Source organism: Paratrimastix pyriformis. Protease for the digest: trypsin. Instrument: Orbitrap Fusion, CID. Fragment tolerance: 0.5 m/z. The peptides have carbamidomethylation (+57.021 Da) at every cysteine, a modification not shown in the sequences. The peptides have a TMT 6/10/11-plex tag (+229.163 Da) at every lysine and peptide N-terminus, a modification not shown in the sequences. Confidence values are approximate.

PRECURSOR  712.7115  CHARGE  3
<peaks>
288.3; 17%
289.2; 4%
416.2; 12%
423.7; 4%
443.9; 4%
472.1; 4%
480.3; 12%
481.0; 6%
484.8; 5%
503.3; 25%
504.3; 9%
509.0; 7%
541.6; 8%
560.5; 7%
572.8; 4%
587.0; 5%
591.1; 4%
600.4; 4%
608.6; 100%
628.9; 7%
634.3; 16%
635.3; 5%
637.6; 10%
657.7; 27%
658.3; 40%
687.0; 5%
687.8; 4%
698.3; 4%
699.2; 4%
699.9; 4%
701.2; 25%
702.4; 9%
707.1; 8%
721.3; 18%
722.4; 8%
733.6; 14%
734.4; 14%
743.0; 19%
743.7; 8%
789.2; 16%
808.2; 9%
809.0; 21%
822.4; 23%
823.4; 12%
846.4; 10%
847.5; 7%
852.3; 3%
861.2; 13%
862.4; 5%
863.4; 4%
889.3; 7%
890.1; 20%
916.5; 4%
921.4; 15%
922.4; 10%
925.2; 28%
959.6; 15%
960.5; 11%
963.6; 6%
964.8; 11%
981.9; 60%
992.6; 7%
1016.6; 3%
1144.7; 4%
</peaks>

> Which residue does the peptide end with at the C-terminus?
Residue: arginine (R).

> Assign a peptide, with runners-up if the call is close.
{"SSEAELIGQAVTSMSQLR": "99%"}

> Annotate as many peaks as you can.
* 288.3 = y2
* 416.2 = y3
* 503.3 = y4
* 504.3 = y4 13C
* 572.8 = b9^2+
* 608.6 = b10^2+
* 634.3 = y5
* 635.3 = y5 13C
* 658.3 = b11^2+
* 721.3 = y6
* 722.4 = y6 13C
* 743.0 = b13-H2O^2+
* 822.4 = y7
* 823.4 = y7 13C
* 846.4 = b6
* 847.5 = b6 13C
* 861.2 = b15^2+
* 921.4 = y8
* 922.4 = y8 13C
* 925.2 = b16^2+
* 959.6 = b7
* 960.5 = b7 13C
* 981.9 = b17^2+
* 992.6 = y9
* 1016.6 = b8
* 1144.7 = b9